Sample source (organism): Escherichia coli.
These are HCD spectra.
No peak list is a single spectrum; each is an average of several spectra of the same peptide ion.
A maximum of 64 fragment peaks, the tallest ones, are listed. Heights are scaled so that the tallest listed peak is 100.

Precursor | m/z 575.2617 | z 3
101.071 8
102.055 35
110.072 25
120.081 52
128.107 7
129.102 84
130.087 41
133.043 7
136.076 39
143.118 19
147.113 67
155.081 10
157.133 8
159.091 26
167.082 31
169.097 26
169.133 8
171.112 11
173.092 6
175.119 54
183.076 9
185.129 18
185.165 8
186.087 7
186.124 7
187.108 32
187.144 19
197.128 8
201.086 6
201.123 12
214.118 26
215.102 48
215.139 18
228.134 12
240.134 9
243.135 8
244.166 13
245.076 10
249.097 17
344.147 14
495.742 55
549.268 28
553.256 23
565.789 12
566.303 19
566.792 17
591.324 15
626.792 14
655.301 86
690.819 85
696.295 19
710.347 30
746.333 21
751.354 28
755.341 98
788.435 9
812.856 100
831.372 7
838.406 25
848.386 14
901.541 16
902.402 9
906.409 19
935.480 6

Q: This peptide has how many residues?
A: Peptide length = 15 residues.

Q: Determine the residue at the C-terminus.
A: Arginine [R].

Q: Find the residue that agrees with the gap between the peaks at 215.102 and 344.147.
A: A gap of 129.045 fits glutamate (E), residue mass 129.043.

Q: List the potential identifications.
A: VDEAGFDAAMEEQRR
Match probability: 0.99
Alternative assignments: -

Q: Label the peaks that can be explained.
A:
- Q immonium, 101.071
- E immonium, 102.055
- F immonium, 120.081
- internal EA-CO, 173.092
- y1, 175.119
- internal EA-H2O, 183.076
- a2, 187.108
- internal EA, 201.086
- b2, 215.102
- internal DE, 245.076
- b3, 344.147
- y8++, 495.742
- y9++, 553.256
- y10++, 626.792
- y11++, 655.301
- y12++, 690.819
- y13-H2O++, 746.333
- y13++, 755.341
- y14++, 812.856
- y6-NH3, 831.372

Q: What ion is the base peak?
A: m/z 812.856 = y14++; the last 14 residues (DEAGFDAAMEEQRR), charge 2+.

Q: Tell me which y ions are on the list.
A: y1, y8, y9, y10, y11, y12, y13 and y14.

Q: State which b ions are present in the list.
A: b2 and b3.